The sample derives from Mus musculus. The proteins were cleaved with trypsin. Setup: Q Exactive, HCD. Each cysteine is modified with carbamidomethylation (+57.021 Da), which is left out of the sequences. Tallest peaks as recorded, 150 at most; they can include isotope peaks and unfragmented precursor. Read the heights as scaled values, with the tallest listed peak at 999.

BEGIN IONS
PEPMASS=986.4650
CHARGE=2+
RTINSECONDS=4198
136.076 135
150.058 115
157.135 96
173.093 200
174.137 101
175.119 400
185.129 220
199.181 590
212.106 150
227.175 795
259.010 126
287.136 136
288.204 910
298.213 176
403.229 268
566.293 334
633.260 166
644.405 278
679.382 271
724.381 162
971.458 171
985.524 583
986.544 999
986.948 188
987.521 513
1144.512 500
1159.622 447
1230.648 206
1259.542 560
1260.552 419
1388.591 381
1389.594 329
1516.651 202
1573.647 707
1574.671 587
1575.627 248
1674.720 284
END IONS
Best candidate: LLATGQEDSSCMLYDIR
Chance of being right: 99%
Other candidates: none
Modified residues: only the fixed ones
Error: +3.9 ppm
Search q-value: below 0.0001
Source protein: WD repeat-containing protein 47 (Wdr47, Q8CGF6)
Residues: 815-831
Organism: Mus musculus
Order not shown by the fragments: S9-M12
Identified fragments: 136.076 is immonium Y, 157.135 is LA-CO internal, 173.093 is AT internal, 175.119 is y1, 185.129 is LA internal, 199.181 is a2, 227.175 is b2, 287.136 is TGQ internal, 288.204 is y2, 298.213 is b3, 403.229 is y3, 566.293 is y4, 679.382 is y5, 1144.512 is y9, 1259.542 is y10, 1260.552 is y10 isotope, 1388.591 is y11, 1389.594 is y11 isotope, 1516.651 is y12, 1573.647 is y13, 1674.720 is y14